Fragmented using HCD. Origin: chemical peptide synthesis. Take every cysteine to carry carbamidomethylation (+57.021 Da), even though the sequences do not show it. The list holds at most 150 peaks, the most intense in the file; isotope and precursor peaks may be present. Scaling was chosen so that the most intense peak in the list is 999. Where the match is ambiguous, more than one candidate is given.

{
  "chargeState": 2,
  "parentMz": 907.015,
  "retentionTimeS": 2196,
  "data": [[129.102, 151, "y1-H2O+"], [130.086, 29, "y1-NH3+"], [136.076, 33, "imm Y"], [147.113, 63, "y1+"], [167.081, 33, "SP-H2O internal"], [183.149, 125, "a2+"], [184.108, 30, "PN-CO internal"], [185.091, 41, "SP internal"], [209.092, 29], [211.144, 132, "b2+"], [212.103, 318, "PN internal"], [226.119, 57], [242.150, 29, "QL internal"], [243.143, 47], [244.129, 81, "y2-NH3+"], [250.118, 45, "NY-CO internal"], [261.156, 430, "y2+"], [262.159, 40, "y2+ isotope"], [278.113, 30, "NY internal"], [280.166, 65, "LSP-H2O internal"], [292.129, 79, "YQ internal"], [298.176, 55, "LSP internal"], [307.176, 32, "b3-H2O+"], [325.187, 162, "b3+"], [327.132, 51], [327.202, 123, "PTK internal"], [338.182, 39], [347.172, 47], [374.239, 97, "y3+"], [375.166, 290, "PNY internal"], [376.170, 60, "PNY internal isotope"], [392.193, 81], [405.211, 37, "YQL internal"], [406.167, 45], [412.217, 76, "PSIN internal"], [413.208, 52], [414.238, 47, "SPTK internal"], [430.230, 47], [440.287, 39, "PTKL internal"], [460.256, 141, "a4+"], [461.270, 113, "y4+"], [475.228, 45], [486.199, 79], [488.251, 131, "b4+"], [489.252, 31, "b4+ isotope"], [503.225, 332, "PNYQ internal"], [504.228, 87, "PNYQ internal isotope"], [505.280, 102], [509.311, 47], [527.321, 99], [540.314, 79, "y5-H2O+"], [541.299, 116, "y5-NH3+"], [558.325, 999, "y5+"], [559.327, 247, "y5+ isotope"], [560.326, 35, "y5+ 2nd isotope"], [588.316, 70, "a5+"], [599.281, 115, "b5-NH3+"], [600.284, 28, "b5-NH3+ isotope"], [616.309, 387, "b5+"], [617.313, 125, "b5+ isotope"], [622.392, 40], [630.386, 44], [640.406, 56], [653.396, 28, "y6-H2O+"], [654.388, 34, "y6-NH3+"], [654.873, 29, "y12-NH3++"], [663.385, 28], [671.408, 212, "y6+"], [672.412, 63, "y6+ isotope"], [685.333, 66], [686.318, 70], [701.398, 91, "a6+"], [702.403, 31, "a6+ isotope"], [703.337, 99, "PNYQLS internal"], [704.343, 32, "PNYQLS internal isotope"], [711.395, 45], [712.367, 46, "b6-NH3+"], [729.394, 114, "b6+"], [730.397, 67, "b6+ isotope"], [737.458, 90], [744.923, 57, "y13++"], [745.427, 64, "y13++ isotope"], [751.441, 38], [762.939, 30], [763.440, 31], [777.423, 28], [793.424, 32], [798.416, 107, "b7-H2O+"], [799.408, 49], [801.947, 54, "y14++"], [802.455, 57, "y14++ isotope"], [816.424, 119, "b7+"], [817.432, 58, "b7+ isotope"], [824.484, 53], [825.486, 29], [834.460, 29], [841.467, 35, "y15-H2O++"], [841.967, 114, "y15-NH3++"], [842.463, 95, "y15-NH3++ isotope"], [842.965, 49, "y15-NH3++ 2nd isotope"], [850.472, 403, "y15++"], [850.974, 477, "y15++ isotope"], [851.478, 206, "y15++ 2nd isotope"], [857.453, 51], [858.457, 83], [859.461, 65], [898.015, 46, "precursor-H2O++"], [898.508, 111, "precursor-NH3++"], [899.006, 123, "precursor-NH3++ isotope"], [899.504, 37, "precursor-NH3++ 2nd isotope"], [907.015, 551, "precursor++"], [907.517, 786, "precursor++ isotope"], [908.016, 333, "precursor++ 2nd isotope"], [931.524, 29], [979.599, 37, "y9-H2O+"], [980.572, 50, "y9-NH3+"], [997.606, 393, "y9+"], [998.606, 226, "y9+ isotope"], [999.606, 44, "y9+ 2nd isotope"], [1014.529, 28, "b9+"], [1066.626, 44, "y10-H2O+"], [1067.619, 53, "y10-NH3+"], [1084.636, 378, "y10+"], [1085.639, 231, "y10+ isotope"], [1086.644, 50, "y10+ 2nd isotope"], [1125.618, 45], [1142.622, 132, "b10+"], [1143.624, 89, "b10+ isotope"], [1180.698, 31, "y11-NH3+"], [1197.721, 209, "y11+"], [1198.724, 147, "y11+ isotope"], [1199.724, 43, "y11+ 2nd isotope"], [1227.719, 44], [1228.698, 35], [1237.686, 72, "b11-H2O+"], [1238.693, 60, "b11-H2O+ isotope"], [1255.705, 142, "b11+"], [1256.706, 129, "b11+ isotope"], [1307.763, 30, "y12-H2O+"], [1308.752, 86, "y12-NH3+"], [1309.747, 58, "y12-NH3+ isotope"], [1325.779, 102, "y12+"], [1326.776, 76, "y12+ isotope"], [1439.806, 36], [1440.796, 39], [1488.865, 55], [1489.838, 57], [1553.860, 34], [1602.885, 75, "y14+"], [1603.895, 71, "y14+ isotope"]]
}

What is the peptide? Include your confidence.
IPNYQLSPTKLPSINK
Assignment confidence: 99%
Other contenders: none found

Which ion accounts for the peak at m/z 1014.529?
m/z 1014.529 corresponds to b9+, i.e. the first 9 residues (IPNYQLSPT), charge 1+.

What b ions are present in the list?
b2, b3, b4, b5, b6, b7, b9, b10 and b11.

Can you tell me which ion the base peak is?
m/z 558.325 = y5+; the last 5 residues (PSINK), charge 1+.